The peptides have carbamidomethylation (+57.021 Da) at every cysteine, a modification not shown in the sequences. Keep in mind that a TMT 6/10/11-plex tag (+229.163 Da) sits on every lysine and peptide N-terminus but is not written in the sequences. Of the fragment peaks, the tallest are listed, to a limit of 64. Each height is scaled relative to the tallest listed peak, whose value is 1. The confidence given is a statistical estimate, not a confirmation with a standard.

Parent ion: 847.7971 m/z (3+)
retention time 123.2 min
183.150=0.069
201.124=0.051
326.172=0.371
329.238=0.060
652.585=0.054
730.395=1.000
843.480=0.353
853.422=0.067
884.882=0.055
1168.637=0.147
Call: VGSAADIPLDIGELDLSQLTATL
Match confidence: 0.60
Observed mass: 2540.369 Da
Peak assignments:
201.124	internal-LS
326.172	internal-DIP
329.238	b1
730.395	b6
843.480	b7
1168.637	b10

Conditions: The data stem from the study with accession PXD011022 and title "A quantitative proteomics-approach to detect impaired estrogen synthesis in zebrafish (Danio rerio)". The material is from Danio rerio. Conditions of this sample: material: testis; time: 21 days exposure. Proteolysis: trypsin. Instrument = Q Exactive.